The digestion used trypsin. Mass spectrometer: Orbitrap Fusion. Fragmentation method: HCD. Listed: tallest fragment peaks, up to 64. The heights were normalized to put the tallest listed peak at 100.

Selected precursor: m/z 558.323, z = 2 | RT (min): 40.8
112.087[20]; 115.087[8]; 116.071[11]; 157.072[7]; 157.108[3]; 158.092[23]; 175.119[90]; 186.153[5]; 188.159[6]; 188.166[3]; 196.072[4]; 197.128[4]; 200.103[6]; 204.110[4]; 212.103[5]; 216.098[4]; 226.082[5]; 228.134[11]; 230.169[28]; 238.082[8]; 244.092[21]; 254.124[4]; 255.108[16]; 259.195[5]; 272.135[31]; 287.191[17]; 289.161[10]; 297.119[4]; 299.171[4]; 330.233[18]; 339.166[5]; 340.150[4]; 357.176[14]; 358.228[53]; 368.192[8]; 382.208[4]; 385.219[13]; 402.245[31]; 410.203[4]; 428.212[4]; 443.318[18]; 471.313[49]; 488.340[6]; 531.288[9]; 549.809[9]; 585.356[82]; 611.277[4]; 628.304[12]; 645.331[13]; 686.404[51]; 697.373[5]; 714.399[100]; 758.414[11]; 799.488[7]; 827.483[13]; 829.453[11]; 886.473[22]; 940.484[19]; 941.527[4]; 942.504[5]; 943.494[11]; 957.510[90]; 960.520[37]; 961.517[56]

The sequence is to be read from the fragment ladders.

Precursor record: m/z 558.323 | charge 2+ | neutral mass 1114.631 Da.

For the y series, read from the C-terminus and start from water plus a proton (19.018):
y1 175.119: +156.101 = R
y2 289.161: +114.042 = N
y3 402.245: +113.084 = L/I
y4 531.288: +129.043 = E
y5 645.331: +114.043 = N
y6 758.414: +113.083 = L/I
y7 829.453: +71.039 = A
From the last y ion to the intact peptide (MH+): 286.19 = G with the terminal +229.16

b ions: N-terminus first, starting mass one proton (1.007):
b1 287.191: +286.184 = G with the terminal +229.16
b2 358.228: +71.037 = A
b3 471.313: +113.085 = L/I
b4 585.356: +114.043 = N
b5 714.399: +129.043 = E
b6 827.483: +113.084 = L/I
b7 941.527: +114.044 = N
Step from the final b ion to the whole peptide (MH+ - H2O): 156.10 = R

Result: (+229.16)-GAINELNR, 1114.630 Da (calculated). Note that the steps do not separate L from I.

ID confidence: 99%
Ion assignments: b(5) = 714.399; y(1) = 175.119; b(4) = 585.356; b(2) = 358.228; a(5) = 686.404; b(3) = 471.313; y(2)-NH3 = 272.135; y(3) = 402.245; tag ion = 230.169; y(1)-NH3 = 158.092; int NE = 244.092; Imm-R-NH3 = 112.087; a(2) = 330.233; a(3) = 443.318; b(1) = 287.191; int INE = 357.176; y(5) = 645.331; y(3)-NH3 = 385.219; b(6) = 827.483; y(5)-NH3 = 628.304; y(7) = 829.453; y(6) = 758.414; int IN = 228.134; y(2) = 289.161; y(4) = 531.288; parent-NH3^2 = 549.809; a(6) = 799.488; int NE-H2O = 226.082; b(5)-NH3 = 697.373; int INE-H2O = 339.166; a(1) = 259.195; int AINE = 428.212; int NE-CO = 216.098; int AIN = 299.171; b(7) = 941.527; y(1)-H2O = 157.108